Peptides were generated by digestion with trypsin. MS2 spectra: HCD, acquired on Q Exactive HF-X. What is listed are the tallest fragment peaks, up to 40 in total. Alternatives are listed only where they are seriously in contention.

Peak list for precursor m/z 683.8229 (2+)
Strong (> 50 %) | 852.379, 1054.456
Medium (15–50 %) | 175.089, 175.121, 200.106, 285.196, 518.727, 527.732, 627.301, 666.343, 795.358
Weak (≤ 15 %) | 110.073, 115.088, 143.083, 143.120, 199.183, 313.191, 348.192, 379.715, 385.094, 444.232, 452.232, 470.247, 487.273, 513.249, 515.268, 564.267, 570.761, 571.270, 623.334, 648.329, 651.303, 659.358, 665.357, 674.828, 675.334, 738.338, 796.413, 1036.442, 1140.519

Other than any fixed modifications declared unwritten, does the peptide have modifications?
Yes. What should be reported: oxidation on W5.

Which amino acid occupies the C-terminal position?
K, that is, lysine.

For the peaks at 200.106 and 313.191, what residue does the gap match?
The observed gap, 113.085, agrees with the residue mass of leucine or isoleucine (L/I), 113.084.

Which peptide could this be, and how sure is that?
AAGLW[Oxidation]GGSSSENSK 90%

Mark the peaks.
852.379 = y9, 1054.456 = y10, 200.106 = b3, 285.196 = a4, 527.732 = y10²⁺, 518.727 = y10-H2O²⁺, 795.358 = y8, 313.191 = b4, 143.083 = b2, 487.273 = a5, 738.338 = y7, 348.192 = y3, 651.303 = y6, 444.232 = int AGLW[Oxidation], 115.088 = a2, 515.268 = b5, 564.267 = y5, 1036.442 = y10-H2O

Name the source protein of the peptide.
Peptide ABC transporter substrate-binding protein (KII88_05385, A0AB35G070, Leuconostoc gelidum), residues 23 to 36 (not unique: other genes encoding it, 1).

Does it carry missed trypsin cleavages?
There are none.

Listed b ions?
b2, b3, b4 and b5.